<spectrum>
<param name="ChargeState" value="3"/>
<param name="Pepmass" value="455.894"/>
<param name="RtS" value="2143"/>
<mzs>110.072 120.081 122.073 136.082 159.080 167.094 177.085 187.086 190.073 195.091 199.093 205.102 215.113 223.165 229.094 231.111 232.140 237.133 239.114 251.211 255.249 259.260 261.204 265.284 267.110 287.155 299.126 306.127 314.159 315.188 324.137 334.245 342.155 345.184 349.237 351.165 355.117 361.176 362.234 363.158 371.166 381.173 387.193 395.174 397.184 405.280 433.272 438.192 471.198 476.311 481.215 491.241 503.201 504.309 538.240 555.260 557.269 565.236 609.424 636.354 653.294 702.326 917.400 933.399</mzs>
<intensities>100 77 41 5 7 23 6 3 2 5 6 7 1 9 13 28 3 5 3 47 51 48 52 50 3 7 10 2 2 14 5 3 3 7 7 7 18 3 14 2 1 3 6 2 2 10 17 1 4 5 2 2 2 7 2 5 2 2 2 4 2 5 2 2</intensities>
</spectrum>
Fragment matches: 232.140 [y2 +GR]; 361.176 [y3 +E]; 555.260 [y5 +GH]; 702.326 [y6 +F]; 933.399 [y8 +AC[+57.0215]]; 362.234 [b1 +[+304.2071]-G]; 433.272 [b2 +A]; 504.309 [b3 +A]; 215.113 [y2-NH3]; 481.215 [y4-NH3]; 538.240 [y5-NH3]; 334.245 [a1]; 405.280 [a2]; 476.311 [a3]; 342.155 [FGH internal]; 471.198 [FGHE internal]; 110.072 [H immonium]; 120.081 [F immonium]
Hits:
1) [+304.2071]-GAAC[+57.0215]FGHEGR (confidence 0.99)
PTMs: a TMTpro tag on the N-terminus and carbamidomethylation on C4 | Molecular formula: C51[13C]7H89N17[15N]2O17S | Bond coverage: 7 of 9 | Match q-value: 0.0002 | Measured neutral mass: 1364.660 Da | Residues whose order the peaks leave open: G6-H7, G9-R10

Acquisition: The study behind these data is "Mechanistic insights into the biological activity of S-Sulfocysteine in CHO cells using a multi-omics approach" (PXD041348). The biological source of the sample is Cricetulus griseus. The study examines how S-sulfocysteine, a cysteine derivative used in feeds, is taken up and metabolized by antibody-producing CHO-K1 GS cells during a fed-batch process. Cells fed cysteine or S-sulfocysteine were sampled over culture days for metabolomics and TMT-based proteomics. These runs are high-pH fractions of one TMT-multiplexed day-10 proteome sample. Sample conditions: run type: fraction series; strain: CHO-K1 GS; material: cells; extract: tryptic peptides, high pH reversed-phase fraction; fraction: fraction 2. Protease for the digest: trypsin. The instrument in this experiment was timsTOF Pro.